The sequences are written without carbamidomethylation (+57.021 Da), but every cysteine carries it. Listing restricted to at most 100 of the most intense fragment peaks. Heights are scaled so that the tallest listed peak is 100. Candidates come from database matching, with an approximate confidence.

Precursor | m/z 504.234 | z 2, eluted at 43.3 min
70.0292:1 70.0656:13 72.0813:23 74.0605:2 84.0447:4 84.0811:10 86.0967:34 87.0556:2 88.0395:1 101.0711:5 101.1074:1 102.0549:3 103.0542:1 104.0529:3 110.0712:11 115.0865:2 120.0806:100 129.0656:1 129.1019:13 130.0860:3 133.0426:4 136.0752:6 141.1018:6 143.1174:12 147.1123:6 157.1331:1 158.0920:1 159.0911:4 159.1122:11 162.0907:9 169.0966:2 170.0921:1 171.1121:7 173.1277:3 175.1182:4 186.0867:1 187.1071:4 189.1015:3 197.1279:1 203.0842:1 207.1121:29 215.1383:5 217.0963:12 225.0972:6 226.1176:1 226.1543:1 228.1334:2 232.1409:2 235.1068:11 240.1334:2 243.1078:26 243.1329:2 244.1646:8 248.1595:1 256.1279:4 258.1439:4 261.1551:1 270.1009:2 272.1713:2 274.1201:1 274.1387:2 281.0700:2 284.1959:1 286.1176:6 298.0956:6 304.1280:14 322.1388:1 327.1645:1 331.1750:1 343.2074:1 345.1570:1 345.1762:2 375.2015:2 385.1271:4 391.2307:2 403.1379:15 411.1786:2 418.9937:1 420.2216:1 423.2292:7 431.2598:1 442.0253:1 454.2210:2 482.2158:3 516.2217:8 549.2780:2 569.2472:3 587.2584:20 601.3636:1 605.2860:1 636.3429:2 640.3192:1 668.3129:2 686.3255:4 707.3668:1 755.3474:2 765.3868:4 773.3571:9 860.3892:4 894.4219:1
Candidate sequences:
#1 FSSVALCHS [0.99]
Cleavages seen: 7 of 8
Order taken from the database: H8-S9
Labelled peaks: y2 = 243.1078; y3 = 403.1379; y4 = 516.2217; y5 = 587.2584; y6 = 686.3255; y7 = 773.3571; y8 = 860.3892; b2 = 235.1068; b3 = 322.1388; y1-H2O = 88.0395; y2-H2O = 225.0972; y3-H2O = 385.1271; y5-H2O = 569.2472; y6-H2O = 668.3129; y7-H2O = 755.3474; b2-H2O = 217.0963; b3-H2O = 304.1280; a2 = 207.1121; internal VA-CO = 143.1174; internal SV-CO = 159.1122; internal SV-H2O = 169.0966; internal VA = 171.1121; internal SV = 187.1071; internal SVA-H2O = 240.1334; internal SSV-H2O = 256.1279; internal SVA = 258.1439; internal CH-CO = 270.1009; internal LC = 274.1201; internal SSV = 274.1387; internal VAL = 284.1959; internal CH = 298.0956; internal ALC = 345.1570; internal SSVA = 345.1762; internal LCH = 411.1786; internal ALCH = 482.2158; imm V = 72.0813; imm L/I = 86.0967; imm H = 110.0712; imm F = 120.0806; imm C(cam) = 133.0426

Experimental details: This sample is of Sparus aurata origin. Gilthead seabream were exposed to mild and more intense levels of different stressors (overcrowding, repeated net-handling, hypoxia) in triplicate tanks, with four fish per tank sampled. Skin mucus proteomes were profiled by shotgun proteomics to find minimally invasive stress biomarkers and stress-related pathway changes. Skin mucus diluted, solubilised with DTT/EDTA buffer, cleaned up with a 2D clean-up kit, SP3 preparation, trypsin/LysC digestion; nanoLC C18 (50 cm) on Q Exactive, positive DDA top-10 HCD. Conditions of this sample: material: skin mucus; treatment: hypoxia. Enzymatic digestion was performed using trypsin. Mass spectrometer: Q Exactive.